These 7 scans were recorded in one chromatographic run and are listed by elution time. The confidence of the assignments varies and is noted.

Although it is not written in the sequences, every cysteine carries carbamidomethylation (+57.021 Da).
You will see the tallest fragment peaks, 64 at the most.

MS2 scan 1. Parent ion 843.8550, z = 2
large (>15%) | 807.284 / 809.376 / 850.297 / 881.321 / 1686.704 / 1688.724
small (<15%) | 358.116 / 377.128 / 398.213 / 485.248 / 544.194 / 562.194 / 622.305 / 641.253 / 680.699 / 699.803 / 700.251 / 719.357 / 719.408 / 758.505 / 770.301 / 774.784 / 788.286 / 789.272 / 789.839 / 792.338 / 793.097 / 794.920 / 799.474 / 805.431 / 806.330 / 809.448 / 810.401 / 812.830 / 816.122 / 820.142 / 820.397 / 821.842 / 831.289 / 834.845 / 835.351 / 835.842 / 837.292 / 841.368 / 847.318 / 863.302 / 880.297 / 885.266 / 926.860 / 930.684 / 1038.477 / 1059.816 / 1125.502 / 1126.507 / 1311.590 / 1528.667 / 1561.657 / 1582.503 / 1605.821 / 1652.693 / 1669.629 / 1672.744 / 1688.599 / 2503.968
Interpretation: CQSWSSMTPHSHNK, probability 0.99
Identified fragments: b3-H2O = 358.116; y3 = 398.213; y4 = 485.248; b4-H2O = 544.194; y5 = 622.305; y12++ = 699.803; y6 = 719.357; y7 = 820.397; precursor-H2O++ = 834.845; precursor-NH3++ = 835.351; b7-NH3 = 850.297; y9 = 1038.477; y10 = 1125.502; y10 isotope = 1126.507; y11 = 1311.590; precursor = 1686.704

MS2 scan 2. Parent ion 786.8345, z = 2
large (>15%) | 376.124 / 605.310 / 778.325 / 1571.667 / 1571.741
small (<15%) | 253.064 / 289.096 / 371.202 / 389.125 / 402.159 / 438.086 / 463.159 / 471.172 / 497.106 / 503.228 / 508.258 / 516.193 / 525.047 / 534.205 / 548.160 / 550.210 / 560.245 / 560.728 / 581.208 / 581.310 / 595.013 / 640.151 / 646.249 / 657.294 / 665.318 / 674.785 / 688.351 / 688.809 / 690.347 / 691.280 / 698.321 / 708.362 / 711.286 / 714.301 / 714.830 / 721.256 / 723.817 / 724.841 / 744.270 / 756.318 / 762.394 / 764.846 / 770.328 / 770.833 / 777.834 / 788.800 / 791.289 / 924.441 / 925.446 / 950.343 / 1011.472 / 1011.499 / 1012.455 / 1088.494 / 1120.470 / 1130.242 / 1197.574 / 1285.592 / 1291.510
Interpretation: CQSWSSMTPHSHK, probability 0.99
Identified fragments: b2 = 289.096; y3 = 371.202; b3 = 376.124; y4 = 508.258; y5 = 605.310; y6-H2O = 688.351; y12-NH3++ = 698.321; precursor-H2O++ = 777.834; precursor-NH3++ = 778.325; y8 = 924.441; y8 isotope = 925.446; b8-H2O = 950.343; y9 = 1011.472

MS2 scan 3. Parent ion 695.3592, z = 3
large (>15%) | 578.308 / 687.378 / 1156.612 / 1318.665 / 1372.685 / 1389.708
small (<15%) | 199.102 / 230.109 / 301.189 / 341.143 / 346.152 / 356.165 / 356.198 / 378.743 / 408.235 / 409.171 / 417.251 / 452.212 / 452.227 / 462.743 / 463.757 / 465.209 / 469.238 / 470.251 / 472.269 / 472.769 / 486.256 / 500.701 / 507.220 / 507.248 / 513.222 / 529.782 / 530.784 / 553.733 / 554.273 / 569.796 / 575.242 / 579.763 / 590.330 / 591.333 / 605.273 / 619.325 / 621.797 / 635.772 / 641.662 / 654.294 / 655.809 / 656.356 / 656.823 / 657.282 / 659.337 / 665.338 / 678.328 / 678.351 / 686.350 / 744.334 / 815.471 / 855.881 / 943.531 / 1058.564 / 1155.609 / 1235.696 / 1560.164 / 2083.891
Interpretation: QNGPRAAAYPDQKPGTSGLR, probability 0.90
Identified fragments: internal-PDQ = 341.143; y9-NH3++ = 463.757; internal-PDQK = 469.238; y9++ = 472.269; y10++ = 529.782; y11-NH3++ = 569.796; y11++ = 578.308; y6 = 590.330; b7-NH3 = 678.328; y13-H2O++ = 686.350; y7 = 687.378; y8 = 815.471; y9 = 943.531; y10 = 1058.564; y11 = 1155.609; y12 = 1318.665; y13-NH3 = 1372.685; y13 = 1389.708

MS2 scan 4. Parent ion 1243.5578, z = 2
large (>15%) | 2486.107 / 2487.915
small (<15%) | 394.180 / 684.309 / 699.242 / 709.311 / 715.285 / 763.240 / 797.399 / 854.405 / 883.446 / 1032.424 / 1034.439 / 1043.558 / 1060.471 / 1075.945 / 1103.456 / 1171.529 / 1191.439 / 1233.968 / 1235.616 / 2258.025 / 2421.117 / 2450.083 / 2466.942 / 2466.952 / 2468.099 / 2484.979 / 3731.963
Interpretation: EVANEGDAM[Oxidation]VAGGVSQTPSYLSCK, probability 0.90
Identified fragments: y3 = 394.180; b7 = 715.285; y7 = 854.405; b10 = 1032.424; b11 = 1103.456; y22 = 2258.025; precursor = 2486.107

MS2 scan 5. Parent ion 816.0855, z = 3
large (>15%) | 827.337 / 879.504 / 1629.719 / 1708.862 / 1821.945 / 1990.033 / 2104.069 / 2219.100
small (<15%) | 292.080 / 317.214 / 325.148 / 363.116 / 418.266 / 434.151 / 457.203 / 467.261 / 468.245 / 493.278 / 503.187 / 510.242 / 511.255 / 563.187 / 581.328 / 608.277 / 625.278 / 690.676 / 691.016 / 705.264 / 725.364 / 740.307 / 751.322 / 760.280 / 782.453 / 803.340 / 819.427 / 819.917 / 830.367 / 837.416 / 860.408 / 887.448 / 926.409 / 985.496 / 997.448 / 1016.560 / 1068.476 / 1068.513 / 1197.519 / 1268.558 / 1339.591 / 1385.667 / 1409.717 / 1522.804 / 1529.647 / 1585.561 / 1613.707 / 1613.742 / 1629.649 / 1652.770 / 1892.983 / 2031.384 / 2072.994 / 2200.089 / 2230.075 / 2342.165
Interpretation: NIDNPAIADIYTEHPHQVTVAK, probability 0.99
Identified fragments: y3 = 317.214; b3-H2O = 325.148; y4 = 418.266; b4 = 457.203; internal-PAIAD = 468.245; internal-PAIADI = 581.328; y7 = 782.453; y8 = 879.504; y9 = 1016.560; y12 = 1409.717; y13 = 1522.804; y15 = 1708.862; y16 = 1821.945; y17 = 1892.983; y18 = 1990.033; y19 = 2104.069; y20 = 2219.100
Likely co-fragmented peptide: MCAAEAAVSDDSFEK [z=2] - b2 = 292.080; b3 = 363.116; b4 = 434.151; y5 = 625.278; b7 = 705.264; y6 = 740.307; y7 = 827.337; y8 = 926.409; y9 = 997.448; y10 = 1068.476; y11 = 1197.519; y12 = 1268.558; y13 = 1339.591

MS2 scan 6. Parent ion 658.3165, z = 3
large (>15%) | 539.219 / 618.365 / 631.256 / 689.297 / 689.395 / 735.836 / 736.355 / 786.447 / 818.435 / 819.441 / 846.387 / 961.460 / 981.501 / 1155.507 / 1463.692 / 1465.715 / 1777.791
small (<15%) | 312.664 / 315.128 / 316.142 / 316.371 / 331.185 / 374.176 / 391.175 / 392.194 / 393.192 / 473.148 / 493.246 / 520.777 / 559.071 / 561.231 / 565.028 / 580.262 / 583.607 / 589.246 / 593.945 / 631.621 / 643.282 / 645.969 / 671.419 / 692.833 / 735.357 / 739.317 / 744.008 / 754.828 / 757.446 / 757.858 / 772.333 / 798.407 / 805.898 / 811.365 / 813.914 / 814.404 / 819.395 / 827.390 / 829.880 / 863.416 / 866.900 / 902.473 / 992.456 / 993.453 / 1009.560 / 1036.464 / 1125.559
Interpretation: GNIQHQGQEYEALLNMK, probability 0.90
Identified fragments: internal-GQE = 315.128; y3 = 392.194; internal-NIQH = 493.246; y5 = 618.365; y6 = 689.395; b7 = 735.357; y7 = 818.435; b8-NH3 = 846.387; b8 = 863.416; y8 = 981.501; b9 = 992.456; b10 = 1155.507

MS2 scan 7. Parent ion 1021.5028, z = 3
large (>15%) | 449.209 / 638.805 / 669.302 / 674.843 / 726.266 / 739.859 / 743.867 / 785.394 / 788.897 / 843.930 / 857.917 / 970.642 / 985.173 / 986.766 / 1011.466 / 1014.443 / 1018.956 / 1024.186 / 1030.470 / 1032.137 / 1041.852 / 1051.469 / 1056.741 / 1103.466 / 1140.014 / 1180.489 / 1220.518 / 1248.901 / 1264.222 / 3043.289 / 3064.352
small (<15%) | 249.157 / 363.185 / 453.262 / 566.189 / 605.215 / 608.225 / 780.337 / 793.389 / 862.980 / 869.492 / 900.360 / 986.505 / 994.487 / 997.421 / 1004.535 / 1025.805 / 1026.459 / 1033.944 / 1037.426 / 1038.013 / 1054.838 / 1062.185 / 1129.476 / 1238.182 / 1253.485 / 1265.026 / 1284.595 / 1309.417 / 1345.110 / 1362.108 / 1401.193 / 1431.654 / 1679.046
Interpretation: YASICQM[Oxidation]HGIVPIVEPEILPDGDHDLK, probability 0.60
Identified fragments: b11++ = 638.805; y12++ = 674.843; b13++ = 743.867; y14++ = 788.897; b14++ = 793.389; b15++ = 857.917

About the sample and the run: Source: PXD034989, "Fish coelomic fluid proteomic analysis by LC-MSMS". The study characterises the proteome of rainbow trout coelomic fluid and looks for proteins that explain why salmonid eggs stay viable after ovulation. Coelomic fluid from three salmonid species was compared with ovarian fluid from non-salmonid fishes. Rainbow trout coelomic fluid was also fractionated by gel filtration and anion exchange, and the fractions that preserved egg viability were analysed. Digest: trypsin. The spectra were recorded on timsTOF Pro.